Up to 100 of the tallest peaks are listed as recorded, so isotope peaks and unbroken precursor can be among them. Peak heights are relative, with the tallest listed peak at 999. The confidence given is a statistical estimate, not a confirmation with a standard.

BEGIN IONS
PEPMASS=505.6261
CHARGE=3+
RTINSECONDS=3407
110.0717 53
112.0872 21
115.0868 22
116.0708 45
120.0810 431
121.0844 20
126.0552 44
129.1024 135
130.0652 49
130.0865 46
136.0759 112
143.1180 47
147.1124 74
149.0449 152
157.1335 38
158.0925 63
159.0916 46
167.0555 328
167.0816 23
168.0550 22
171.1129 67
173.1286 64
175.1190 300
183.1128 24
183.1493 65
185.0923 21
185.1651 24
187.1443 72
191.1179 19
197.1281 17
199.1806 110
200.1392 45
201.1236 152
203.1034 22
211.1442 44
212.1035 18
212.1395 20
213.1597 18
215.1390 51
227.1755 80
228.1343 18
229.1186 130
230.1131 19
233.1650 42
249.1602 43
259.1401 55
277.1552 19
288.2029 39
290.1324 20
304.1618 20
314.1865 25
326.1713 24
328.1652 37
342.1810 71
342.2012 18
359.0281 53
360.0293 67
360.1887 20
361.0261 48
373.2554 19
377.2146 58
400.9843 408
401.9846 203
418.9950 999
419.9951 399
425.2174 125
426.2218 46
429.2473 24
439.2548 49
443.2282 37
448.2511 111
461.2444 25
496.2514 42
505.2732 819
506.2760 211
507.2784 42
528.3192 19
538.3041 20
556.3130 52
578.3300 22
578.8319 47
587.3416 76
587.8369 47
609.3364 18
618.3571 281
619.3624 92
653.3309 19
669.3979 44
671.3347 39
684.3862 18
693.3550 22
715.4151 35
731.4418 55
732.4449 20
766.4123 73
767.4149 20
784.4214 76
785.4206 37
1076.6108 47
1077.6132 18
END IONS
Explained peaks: 112.09 (immonium R-NH3), 120.08 (immonium F), 121.08 (immonium F iso1), 158.09 (y1-NH3+), 175.12 (y1+), 201.12 (a2+), 212.10 (int GAT-H2O), 229.12 (b2+), 230.11 (int GAT), 259.14 (y2-NH3+), 326.17 (int DLP), 342.18 (int PPF), 342.20 (b3+), 360.19 (y3-NH3+), 377.21 (y3+), 439.25 (b4+), 443.23 (int PPFT), 448.25 (y4+), 556.31 (int PPFTL), 578.33 (y11-H2O++), 618.36 (y6+), 619.36 (y6+ iso1), 669.40 (int PPFTLI), 731.44 (y7+), 732.44 (y7+ iso1), 766.41 (b7-H2O+), 767.41 (b7-H2O+ iso1), 784.42 (b7+), 785.42 (b7+ iso1), 1076.61 (y10+), 1077.61 (y10+ iso1)
Peptide call: IDLPPFTLIGATTR
ID confidence: very strong
Not ruled out: none found
PTMs: none
Molecular formula: C70H115N17O20
Mass error: +4.0 ppm
Explained intensity: 28%
Bond coverage: 8 of 13
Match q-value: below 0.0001
Protein's organism: Aliivibrio salmonicida
Neutral mass: 1513.856 Da
Order not shown by the fragments: I1-D2, P5-T7, I9-G10

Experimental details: Sample organism: Aliivibrio salmonicida LFI1238. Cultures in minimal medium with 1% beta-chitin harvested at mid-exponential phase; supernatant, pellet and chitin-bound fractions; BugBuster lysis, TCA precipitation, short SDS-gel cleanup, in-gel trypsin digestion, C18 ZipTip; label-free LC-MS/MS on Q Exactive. Recorded for this sample: strain: LFI1238; medium: minimal medium with 1% beta-chitin as sole carbon source; time: mid-exponential phase. The peptides come from proteins digested with trypsin. Mass spectrometer: Q Exactive. Fragmentation method: HCD.